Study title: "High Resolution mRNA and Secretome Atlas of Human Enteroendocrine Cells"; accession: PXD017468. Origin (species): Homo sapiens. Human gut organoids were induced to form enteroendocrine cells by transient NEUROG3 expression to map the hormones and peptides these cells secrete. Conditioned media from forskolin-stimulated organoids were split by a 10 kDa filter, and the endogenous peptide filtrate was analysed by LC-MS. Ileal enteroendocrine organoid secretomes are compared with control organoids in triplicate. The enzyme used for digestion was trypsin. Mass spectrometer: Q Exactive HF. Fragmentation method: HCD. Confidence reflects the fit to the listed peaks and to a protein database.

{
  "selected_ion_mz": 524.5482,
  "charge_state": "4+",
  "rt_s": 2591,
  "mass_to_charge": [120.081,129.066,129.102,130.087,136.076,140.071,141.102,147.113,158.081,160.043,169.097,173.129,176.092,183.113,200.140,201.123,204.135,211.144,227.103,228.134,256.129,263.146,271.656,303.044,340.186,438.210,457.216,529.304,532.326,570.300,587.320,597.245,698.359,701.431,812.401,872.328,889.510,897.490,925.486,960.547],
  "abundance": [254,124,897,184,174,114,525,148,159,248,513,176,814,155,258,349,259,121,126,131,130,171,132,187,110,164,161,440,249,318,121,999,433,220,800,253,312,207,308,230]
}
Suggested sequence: DGRGALQNIIPASTGAAKAVGK [high]
Mods: none
Formula: C89H155N29O29
Theoretical neutral mass: 2094.1546 Da
Precursor error: +4.4 ppm
Bonds covered: 11 of 21
Source protein: Glyceraldehyde-3-phosphate dehydrogenase (GAPDH, P04406)
Position in protein: 198-219
Protein's organism: Homo sapiens
Labelled peaks: 147.113: y1; 204.135: y2; 701.431: y8; 889.510: y10; 960.547: y11; 529.304: y12^2+; 457.216: b5; 570.300: b6; 698.359: b7; 812.401: b8; 925.486: b9; 129.102: y1-H2O; 130.087: y1-NH3; 897.490: a9; 228.134: internal AVG; 256.129: internal PAS